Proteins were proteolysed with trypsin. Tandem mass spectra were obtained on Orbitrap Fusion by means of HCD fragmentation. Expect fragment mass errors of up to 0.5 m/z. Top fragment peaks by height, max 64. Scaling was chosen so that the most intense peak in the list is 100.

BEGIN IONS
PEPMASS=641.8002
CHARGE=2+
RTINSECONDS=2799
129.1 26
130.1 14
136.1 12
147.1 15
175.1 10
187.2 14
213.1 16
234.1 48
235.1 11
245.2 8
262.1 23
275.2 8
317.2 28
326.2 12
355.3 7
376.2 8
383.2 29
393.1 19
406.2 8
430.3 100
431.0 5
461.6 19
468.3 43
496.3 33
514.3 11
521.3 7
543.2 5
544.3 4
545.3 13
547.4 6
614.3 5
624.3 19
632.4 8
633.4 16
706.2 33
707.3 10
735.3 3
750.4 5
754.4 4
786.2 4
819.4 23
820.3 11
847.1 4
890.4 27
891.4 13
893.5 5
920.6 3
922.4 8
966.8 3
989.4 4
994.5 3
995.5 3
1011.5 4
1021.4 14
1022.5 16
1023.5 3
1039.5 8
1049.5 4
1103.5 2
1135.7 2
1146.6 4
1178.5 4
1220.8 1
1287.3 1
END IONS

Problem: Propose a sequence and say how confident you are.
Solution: NFMALGQDMQK
Confidence: 99%

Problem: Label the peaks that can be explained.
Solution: y1-H2O 129.1 | y1 147.1 | a2 234.1 | b2-NH3 245.2 | b2 262.1 | y2 275.2 | b3-NH3 376.2 | b3 393.1 | y3 406.2 | y4 521.3 | y6 706.2 | y6 13C 707.3 | y7 819.4 | y7 13C 820.3 | y8 890.4 | y8 13C 891.4 | y9 1021.4

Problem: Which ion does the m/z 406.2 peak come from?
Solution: mz=406.2; ion=y3; description=the last 3 residues (MQK), charge 1+

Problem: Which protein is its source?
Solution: Cell cycle associated protein 1 S homeolog isoform X1 (caprin1.S, A0A8J0V3B9), residues 87 to 97; the same sequence is also encoded elsewhere (other genes: 2).

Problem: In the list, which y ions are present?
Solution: y1, y2, y3, y4, y6, y7, y8 and y9.

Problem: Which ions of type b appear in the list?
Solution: b2 and b3.